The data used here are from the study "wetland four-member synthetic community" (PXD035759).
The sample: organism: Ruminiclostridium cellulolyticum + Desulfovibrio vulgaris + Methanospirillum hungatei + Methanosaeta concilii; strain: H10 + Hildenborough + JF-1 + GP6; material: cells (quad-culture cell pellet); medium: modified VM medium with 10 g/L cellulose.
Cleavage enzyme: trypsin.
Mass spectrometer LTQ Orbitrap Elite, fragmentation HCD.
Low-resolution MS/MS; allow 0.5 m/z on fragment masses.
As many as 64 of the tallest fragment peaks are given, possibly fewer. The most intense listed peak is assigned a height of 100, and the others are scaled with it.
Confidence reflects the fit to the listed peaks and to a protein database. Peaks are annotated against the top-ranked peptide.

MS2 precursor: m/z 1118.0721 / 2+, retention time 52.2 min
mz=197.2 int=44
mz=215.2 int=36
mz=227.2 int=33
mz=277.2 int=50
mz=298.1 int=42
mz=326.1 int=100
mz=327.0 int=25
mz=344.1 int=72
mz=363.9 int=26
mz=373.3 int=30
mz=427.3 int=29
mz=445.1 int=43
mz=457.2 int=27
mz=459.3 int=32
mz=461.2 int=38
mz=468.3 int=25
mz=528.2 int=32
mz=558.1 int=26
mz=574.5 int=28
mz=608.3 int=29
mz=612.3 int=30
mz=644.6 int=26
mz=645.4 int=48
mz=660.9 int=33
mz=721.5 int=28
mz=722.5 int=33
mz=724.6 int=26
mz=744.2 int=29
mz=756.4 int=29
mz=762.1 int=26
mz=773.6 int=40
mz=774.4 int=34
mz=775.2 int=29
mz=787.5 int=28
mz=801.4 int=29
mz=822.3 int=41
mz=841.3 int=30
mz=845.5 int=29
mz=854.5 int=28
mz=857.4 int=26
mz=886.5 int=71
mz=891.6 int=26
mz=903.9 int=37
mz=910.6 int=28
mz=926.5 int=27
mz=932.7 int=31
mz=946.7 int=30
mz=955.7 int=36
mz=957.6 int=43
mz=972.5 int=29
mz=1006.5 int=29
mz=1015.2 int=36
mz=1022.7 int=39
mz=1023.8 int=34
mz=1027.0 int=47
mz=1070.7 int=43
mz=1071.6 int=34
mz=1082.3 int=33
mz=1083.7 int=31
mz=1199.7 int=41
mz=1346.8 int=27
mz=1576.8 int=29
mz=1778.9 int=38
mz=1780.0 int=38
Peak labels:
  461.2 y4
  574.5 y5 +I
  645.4 y6 +A
  773.6 y7 +Q
  886.5 y8 +I
  957.6 y9 +A
  1070.7 y10 +L
  1199.7 y11 +E
  1346.8 y12 +F
  1576.8 y14 +DD
  1778.9 y16 +TT
  946.7 y17^2+ +I
  215.2 b2 +LT
  457.2 b4 +EI
  197.2 b2-H2O
  326.1 b3-H2O
  756.4 b7-H2O or y7-NH3
  1071.6 y10 isotope
  1780.0 y16 isotope
Top hit: LTEITTDDFELAIQAINEAK
ID confidence: almost certain
Other candidates: nothing close
PTMs: none | Precursor error: -1.0 ppm | Explained intensity: 35% | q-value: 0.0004 | Species: Ruminiclostridium cellulolyticum | Neutral mass: 2234.130 Da | Order not shown by the fragments: L1-T2, N17-K20